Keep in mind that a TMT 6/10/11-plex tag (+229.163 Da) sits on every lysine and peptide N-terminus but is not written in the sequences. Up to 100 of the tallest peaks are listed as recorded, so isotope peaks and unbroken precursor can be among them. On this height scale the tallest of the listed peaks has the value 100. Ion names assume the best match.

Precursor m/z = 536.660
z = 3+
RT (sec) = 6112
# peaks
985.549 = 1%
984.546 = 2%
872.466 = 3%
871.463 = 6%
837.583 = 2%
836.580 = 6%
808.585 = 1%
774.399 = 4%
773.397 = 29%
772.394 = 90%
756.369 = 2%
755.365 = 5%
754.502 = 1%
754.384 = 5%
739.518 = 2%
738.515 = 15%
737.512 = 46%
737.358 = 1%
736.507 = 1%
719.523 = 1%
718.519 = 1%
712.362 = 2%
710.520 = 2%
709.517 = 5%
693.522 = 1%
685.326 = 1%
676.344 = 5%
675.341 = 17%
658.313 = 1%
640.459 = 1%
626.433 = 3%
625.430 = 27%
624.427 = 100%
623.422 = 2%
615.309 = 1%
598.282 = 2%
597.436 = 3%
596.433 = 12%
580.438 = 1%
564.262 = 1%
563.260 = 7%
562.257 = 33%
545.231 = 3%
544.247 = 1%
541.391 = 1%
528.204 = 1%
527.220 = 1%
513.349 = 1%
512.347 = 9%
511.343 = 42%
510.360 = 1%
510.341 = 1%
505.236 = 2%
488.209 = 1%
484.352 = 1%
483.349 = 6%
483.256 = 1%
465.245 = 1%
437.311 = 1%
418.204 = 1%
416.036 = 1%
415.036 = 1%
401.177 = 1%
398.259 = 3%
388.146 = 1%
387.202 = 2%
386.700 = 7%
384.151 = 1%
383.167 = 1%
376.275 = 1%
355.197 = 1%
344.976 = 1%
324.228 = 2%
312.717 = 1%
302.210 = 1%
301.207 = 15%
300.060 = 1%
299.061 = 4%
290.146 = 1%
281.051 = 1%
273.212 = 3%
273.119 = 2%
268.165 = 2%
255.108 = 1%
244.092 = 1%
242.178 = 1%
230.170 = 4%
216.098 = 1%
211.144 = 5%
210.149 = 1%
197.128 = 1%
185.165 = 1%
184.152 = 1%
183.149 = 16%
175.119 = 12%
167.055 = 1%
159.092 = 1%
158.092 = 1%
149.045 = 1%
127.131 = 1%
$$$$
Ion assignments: {"175.119": "y1", "290.146": "y2", "418.204": "y3", "505.236": "y4", "562.257": "y5", "675.341": "y6", "772.394": "y7", "386.700": "y7^2", "871.463": "y8", "984.546": "y9", "301.207": "b1", "398.259": "b2", "511.343": "b3", "624.427": "b4", "737.512": "b5", "836.580": "b6", "158.092": "y1-NH3", "273.119": "y2-NH3", "401.177": "y3-NH3", "488.209": "y4-NH3", "544.247": "y5-H2O", "545.231": "y5-NH3", "658.313": "y6-NH3", "754.384": "y7-H2O", "755.365": "y7-NH3", "273.212": "a1", "483.349": "a3", "596.433": "a4", "709.517": "a5", "808.585": "a6", "183.149": "internal PI-CO", "197.128": "internal VP", "211.144": "internal PI", "216.098": "internal SQ", "244.092": "internal QD", "268.165": "internal PIG", "324.228": "internal PII", "355.197": "internal PIGS", "388.146": "internal GSQD", "437.311": "internal PIII", "483.256": "internal PIGSQ", "598.282": "internal PIGSQD", "230.170": "whole tag", "127.131": "reporter", "184.152": "internal PI-CO 13C", "302.210": "b1 13C", "387.202": "y7^2 13C", "484.352": "a3 13C", "512.347": "b3 13C", "513.349": "b3 13C2", "563.260": "y5 13C", "564.262": "y5 13C2", "597.436": "a4 13C", "625.430": "b4 13C", "626.433": "b4 13C2", "676.344": "y6 13C", "710.520": "a5 13C", "738.515": "b5 13C", "739.518": "b5 13C2", "756.369": "y7-NH3 13C", "773.397": "y7 13C", "774.399": "y7 13C2", "837.583": "b6 13C", "872.466": "y8 13C", "985.549": "y9 13C"}
Match: APIIIVPIGSQDR, 99%
Chemical formula: C70[13C]4H127N18[15N]O20 | Monoisotopic mass: 1606.9609 Da | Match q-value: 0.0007 | Protein: Intermembrane lipid transfer protein Vps13 (Vps13, A1Z713) | Taxon: Drosophila melanogaster | Residues the ladder does not order: none

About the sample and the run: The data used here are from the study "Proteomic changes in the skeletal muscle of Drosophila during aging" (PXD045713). The sample analysed here came from Drosophila melanogaster. Enzyme used for proteolysis: trypsin. Setup: Orbitrap Fusion, HCD.